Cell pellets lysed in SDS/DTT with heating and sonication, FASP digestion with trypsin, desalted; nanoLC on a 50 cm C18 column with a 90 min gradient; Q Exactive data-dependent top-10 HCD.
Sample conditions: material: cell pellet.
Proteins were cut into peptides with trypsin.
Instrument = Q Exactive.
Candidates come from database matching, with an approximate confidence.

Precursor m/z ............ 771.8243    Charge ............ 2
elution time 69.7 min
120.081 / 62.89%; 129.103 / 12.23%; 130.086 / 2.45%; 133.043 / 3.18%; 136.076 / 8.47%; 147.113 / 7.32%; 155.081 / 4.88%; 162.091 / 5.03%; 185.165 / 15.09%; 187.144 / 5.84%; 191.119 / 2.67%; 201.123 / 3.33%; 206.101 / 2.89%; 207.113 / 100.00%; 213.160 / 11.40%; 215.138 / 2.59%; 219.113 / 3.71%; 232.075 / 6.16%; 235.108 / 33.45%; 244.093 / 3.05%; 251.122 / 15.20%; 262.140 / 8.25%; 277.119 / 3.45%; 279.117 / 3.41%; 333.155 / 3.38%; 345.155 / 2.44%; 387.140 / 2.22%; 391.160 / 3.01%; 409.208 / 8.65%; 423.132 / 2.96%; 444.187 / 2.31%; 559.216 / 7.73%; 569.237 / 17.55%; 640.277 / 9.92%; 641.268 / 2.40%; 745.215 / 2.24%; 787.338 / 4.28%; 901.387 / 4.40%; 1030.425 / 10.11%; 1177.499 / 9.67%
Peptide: SFMFENFAC[+57.0215]FDK (prob. 0.99)
Error: +1.4 ppm
Intensity explained: 81%
Cleavages seen: 10 of 11
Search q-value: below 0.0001
Observed mass: 1541.634 Da
Stretches of unproven order: S1-F2
Assigned peaks: 207.113 = a2, 120.081 = F immonium, 235.108 = b2, 569.237 = y4, 251.122 = internal FM-CO, 129.103 = y1-H2O, 1030.425 = y8, 640.277 = y5, 1177.499 = y9, 409.208 = y3, 262.140 = y2, 147.113 = y1, 232.075 = internal AC[+57.0215], 901.387 = y7, 787.338 = y6, 219.113 = internal FA, 277.119 = internal FE, 279.117 = internal FM, 333.155 = internal NFA, 133.043 = C(cam) immonium, 244.093 = internal EN, 391.160 = internal FEN, 423.132 = internal C[+57.0215]FD, 191.119 = internal FA-CO, 130.086 = y1-NH3